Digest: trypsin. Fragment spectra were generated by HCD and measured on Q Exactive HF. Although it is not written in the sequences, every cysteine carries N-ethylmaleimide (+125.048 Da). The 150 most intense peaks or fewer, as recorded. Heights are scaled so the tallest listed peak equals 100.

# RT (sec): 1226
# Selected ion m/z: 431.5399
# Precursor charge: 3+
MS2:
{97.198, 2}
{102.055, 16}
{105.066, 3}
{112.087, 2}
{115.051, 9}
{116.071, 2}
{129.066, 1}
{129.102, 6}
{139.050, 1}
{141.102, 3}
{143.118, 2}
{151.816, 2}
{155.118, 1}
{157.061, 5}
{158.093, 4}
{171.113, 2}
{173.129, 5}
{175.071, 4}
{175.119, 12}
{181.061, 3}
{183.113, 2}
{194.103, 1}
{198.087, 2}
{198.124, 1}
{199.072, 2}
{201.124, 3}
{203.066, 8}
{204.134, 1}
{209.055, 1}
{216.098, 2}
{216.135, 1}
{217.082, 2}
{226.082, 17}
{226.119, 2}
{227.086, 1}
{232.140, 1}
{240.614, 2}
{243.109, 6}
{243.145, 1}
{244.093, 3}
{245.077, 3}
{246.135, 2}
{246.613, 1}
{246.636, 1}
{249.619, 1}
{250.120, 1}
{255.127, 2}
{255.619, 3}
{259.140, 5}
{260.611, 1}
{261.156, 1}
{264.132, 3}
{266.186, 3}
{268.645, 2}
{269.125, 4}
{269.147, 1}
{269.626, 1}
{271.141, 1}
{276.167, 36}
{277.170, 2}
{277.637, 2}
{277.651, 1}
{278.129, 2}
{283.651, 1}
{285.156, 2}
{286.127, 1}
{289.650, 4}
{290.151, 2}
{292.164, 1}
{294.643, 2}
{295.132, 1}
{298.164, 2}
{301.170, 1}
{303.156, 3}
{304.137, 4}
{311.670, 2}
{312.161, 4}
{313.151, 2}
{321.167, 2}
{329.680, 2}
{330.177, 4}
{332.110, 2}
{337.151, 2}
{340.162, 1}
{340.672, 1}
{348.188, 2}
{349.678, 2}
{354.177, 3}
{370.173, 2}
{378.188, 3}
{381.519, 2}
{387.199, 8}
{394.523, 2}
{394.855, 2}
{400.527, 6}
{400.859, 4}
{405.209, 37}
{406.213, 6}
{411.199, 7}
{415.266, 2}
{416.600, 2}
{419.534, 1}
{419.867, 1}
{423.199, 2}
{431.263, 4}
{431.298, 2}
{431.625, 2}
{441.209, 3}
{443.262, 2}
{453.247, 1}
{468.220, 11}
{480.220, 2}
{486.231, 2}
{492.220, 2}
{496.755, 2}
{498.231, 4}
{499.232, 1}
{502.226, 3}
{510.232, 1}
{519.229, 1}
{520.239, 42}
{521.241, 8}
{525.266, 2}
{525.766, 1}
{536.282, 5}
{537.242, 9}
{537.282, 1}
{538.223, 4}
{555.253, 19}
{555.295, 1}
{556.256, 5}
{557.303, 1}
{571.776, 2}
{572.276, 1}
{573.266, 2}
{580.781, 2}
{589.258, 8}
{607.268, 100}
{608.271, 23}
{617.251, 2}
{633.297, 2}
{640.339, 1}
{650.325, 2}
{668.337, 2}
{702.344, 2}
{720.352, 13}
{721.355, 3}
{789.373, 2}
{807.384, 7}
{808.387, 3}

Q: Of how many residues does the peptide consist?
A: Residues: 10.

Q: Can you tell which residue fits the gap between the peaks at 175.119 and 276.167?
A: Gap of 101.048 observed, consistent with residue mass 101.048 for threonine (T).

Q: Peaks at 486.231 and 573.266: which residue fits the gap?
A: It works out to 87.035, which fits serine (S) (residue mass 87.032).

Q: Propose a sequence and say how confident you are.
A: ENK[+114.0429]SLSDETR - confident

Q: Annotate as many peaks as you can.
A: 102.055 is a1, 112.087 is imm(R-NH3), 158.093 is y1-NH3, 173.129 is int. SL-CO, 175.071 is int. SD-CO, 175.119 is y1, 183.113 is int. SL-H2O, 194.103 is y3-H2O++, 201.124 is int. SL, 203.066 is int. SD, 216.098 is a2, 217.082 is int. DE-CO, 226.082 is b2-H2O, 227.086 is b2-H2O 13C, 244.093 is b2, 245.077 is int. DE, 259.140 is y2-NH3, 276.167 is y2, 277.170 is y2 13C, 278.129 is b4-H2O++, 295.132 is y5-H2O++, 304.137 is y5++, 330.177 is int. K[+114.0429]S, 332.110 is int. SDE, 378.188 is b6-H2O++, 387.199 is y3-H2O, 405.209 is y3, 406.213 is y3 13C, 443.262 is int. K[+114.0429]SL, 468.220 is b3-H2O, 486.231 is b3, 502.226 is y4-H2O, 520.239 is y4, 521.241 is y4 13C, 525.266 is y8++, 525.766 is y8++ 13C, 555.253 is b4-H2O, 556.256 is b4-H2O 13C, 557.303 is int. NK[+114.0429]SL, 573.266 is b4, 589.258 is y5-H2O, 607.268 is y5, 608.271 is y5 13C, 668.337 is b5-H2O, 702.344 is y6-H2O, 720.352 is y6, 721.355 is y6 13C, 789.373 is y7-H2O, 807.384 is y7, 808.387 is y7 13C

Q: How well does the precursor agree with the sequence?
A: Theory gives m/z 431.5408; the error is then -2.0 ppm.

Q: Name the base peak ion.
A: The m/z 607.268 peak is y5, meaning the last 5 residues (SDETR), charge 1+.